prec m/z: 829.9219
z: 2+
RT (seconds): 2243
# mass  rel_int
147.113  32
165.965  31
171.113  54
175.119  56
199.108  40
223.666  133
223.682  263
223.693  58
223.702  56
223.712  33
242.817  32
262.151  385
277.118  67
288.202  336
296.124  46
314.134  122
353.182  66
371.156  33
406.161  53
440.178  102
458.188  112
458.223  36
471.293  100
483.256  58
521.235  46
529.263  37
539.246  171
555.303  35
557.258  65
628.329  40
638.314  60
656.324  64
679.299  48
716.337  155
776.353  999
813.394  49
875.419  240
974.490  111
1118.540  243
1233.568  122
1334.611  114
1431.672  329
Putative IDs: {"KVPTDGSVVPSAGSDSR": "confident"}
Modifications: none; Formula: C68H115N21O27; Theoretical neutral mass: 1657.8271 Da; Error: +1.3 ppm; Share of listed intensity explained: 63%; Bonds covered: 11 of 16; Organism: Cajanus cajan; Neutral mass: 1657.829 Da; Residues whose order the peaks leave open: K1-V2, G6-S7, S11-A12, G13-D15
Annotation:
ion	m/z
y1	175.119
y2	262.151
y5	521.235
y7	679.299
y8	776.353
y9	875.419
y10	974.490
y12	1118.540
y13	1233.568
y14	1334.611
y15	1431.672
y15++	716.337
internal PT-CO	171.113
internal PT	199.108
internal PTD-H2O	296.124
internal PTD	314.134
internal PTDG	371.156
internal PTDGS	458.188
internal PTDGSV	557.258

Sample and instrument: The sample was obtained from Cajanus cajan. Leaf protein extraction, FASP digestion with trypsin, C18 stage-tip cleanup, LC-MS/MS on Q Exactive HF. Sample conditions: material: leaf. Proteolytic enzyme: trypsin. Instrument = Q Exactive HF.